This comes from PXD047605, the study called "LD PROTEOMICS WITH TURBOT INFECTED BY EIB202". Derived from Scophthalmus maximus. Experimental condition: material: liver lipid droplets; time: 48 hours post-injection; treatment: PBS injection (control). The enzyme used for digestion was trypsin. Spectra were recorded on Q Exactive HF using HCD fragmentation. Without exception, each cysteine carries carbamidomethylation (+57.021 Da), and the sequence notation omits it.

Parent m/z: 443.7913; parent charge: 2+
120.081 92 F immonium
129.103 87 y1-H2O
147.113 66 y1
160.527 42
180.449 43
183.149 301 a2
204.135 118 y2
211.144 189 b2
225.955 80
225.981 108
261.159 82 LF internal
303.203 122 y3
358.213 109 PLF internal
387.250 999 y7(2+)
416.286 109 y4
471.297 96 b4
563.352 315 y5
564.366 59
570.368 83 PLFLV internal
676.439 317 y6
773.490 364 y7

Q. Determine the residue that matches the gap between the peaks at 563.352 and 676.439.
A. It works out to 113.087, which fits leucine or isoleucine (L/I) (residue mass 113.084).

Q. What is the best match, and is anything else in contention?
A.
1) IPLFLVGK	very strong, 99%

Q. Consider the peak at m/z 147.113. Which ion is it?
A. What appears at m/z 147.113 is y1, namely the last residue (K), charge 1+.

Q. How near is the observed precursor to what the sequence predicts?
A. The computed m/z is 443.7917; the error is therefore -0.8 ppm.